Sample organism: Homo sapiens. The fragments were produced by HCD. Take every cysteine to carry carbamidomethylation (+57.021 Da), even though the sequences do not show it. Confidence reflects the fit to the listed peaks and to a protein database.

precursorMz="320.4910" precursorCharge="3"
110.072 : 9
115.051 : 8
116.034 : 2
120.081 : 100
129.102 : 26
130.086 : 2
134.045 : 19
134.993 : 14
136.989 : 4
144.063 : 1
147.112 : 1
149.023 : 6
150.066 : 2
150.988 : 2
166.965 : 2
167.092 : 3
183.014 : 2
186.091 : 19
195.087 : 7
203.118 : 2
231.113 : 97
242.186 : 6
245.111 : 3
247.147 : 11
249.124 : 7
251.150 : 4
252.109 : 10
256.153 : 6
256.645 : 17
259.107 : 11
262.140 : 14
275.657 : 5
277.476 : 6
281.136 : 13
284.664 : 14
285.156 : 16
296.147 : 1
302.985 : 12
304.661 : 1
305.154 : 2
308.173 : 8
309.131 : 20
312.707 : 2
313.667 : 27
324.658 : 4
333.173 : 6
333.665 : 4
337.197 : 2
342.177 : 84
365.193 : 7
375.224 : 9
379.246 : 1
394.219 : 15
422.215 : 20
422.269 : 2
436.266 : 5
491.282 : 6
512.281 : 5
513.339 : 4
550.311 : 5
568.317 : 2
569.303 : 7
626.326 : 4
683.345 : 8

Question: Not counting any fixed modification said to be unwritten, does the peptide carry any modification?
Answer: No modifications to list.

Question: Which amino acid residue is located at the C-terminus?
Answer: D, that is, aspartate.

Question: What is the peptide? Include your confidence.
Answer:
* EFGGGHIKD: 0.99

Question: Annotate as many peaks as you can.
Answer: H immonium 110.07; int GG 115.05; y1-H2O 116.03; F immonium 120.08; y1 134.05; int GH-CO 167.09; int GH 195.09; int IK 242.19; y2-NH3 245.11; a2 249.12; int HI 251.15; int GGH 252.11; y4++ 256.65; b2-H2O 259.11; y2 262.14; y8+++ 277.48; y5++ 285.16; y6-H2O++ 304.66; y6-NH3++ 305.15; int GHI 308.17; int GGGH 309.13; y6++ 313.67; y7-H2O++ 333.17; y7-NH3++ 333.67; y7++ 342.18; int GGHI 365.19; y3 375.22; int HIK 379.25; int GHIK 436.27; y4 512.28; y5 569.30; y6 626.33; y7 683.35